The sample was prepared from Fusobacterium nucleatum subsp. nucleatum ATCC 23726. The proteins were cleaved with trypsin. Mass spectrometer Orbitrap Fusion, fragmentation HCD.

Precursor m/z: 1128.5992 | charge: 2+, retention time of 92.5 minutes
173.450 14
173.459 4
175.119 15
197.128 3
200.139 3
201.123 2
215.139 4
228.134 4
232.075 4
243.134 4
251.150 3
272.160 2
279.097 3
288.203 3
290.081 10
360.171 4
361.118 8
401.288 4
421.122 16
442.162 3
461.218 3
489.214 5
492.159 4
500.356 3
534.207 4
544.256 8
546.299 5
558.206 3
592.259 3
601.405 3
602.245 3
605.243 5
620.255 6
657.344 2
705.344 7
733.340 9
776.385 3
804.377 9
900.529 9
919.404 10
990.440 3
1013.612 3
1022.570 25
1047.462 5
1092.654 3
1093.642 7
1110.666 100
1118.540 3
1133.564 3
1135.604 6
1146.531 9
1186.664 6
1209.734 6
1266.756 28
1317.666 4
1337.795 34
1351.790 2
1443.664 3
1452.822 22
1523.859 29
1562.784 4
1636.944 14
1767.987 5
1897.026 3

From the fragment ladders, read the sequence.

The precursor at m/z 1128.5992 with charge 2+ has a neutral mass of 2255.184 Da.

y series | from C-terminus | start H2O + H+ (19.018):
y1 175.119: +156.101 = R
y2 288.203: +113.084 = L/I
y3 401.288: +113.085 = L/I
y4 500.356: +99.068 = V
y5 601.405: +101.049 = T
y(n) 900.529: +299.124 = an open gap
y(n) 1013.612: +113.083 = L/I
y(n) 1110.666: +97.054 = P
y(n) 1209.734: +99.068 = V
y(n) 1266.756: +57.022 = G
y(n) 1337.795: +71.039 = A
y(n) 1452.822: +115.027 = D
y(n) 1523.859: +71.037 = A
y(n) 1636.944: +113.085 = L/I
y(n) 1767.987: +131.043 = M
y(n) 1897.026: +129.039 = E
From the final y ion to the full peptide (MH+): 359.17 = an open gap

b-ion ladder, read starting at the N-terminus, from a single proton (1.007):
b2 200.139: +199.132 = a gap that fits A + K (order open)
b3 360.171: +160.032 = C(+57.02)
b4 489.214: +129.043 = E
b5 620.255: +131.041 = M
b6 733.340: +113.085 = L/I
b7 804.377: +71.037 = A
b8 919.404: +115.027 = D
b9 990.440: +71.036 = A
b10 1047.462: +57.022 = G
b11 1146.531: +99.069 = V

That gives [gap 199.132]C[+57.0215]EMLADAGVPL[gap 299.124]TVLLR; these steps do not settle the rest. Read L as L or I.

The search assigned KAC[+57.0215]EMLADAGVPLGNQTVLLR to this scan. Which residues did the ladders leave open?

199.132 = KA (calculated 199.132)
299.124 = GNQ (calculated 299.123)
Calculated mass 2255.177 Da; observed 2255.184 Da.

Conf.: 99%
Fragment assignments: y(1) = 175.12 | internal VP = 197.13 | b(2) = 200.14 | internal TV = 201.12 | internal AGV = 228.13 | internal AC[+57.0215] = 232.08 | y(2) = 288.20 | internal C[+57.0215]E = 290.08 | b(3) = 360.17 | internal AC[+57.0215]E = 361.12 | y(3) = 401.29 | internal C[+57.0215]EM = 421.12 | a(4) = 461.22 | b(4) = 489.21 | internal AC[+57.0215]EM = 492.16 | y(4) = 500.36 | internal C[+57.0215]EML = 534.21 | a(5) = 592.26 | y(5) = 601.41 | b(5)-H2O = 602.25 | b(5) = 620.26 | a(6) = 705.34 | b(6) = 733.34 | a(7) = 776.39 | b(7) = 804.38 | y(8) = 900.53 | b(8) = 919.40 | b(9) = 990.44 | y(9) = 1013.61 | b(10) = 1047.46 | y(10)-H2O = 1092.65 | y(10)-NH3 = 1093.64 | y(10) = 1110.67 | a(11) = 1118.54 | b(11) = 1146.53 | y(11) = 1209.73 | y(12) = 1266.76 | y(13) = 1337.80 | y(14) = 1452.82 | y(15) = 1523.86 | y(16) = 1636.94 | y(17) = 1767.99 | y(18) = 1897.03